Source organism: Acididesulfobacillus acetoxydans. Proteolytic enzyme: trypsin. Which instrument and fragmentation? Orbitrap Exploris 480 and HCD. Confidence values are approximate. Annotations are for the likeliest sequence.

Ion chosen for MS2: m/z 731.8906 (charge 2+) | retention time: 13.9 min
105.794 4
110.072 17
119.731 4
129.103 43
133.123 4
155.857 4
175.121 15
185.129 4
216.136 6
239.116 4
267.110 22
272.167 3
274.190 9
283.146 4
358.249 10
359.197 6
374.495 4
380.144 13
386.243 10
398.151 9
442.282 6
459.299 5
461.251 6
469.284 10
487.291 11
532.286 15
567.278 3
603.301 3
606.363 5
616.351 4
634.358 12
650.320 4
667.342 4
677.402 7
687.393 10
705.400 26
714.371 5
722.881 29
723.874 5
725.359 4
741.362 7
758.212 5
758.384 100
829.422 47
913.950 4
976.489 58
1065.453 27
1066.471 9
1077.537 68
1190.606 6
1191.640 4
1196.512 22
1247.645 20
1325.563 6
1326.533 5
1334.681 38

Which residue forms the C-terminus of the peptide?
Arginine, i.e. R.

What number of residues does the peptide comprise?
Its length is 14 residues.

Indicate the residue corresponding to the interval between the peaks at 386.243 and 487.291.
Peak-to-peak difference 101.048; matches threonine (T), residue mass 101.048.

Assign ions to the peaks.
y1 +R 175.12, y4 +GTQ 461.25, y5 +A 532.29, y7 +PE 758.38, y8 +A 829.42, y9 +F 976.49, y10 +T 1077.54, y12 +GL 1247.65, y13 +S 1334.68, b2 +KS 216.14, b4 +GL 386.24, b5 +T 487.29, b6 +F 634.36, b7 +A 705.40, y7-NH3 741.36, b5-H2O 469.28, b6-H2O 616.35, b7-H2O 687.39, a4 358.25, a5 459.30, a6 606.36, a7 677.40, precursor-H2O²⁺ 722.88, internal SGLT 359.20

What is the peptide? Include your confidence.
KSGLTFAPEAGTQR
Posterior probability: 99%
Alternatives: none

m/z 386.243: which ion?
The peak at m/z 386.243 is assigned to b4, which represents the first 4 residues (KSGL), charge 1+.

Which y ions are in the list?
y1, y4, y5, y7, y8, y9, y10, y12 and y13.

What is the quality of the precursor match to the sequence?
theoretical_mz=731.8861; error=+6.2 ppm.

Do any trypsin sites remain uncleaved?
After K1; 1 in total.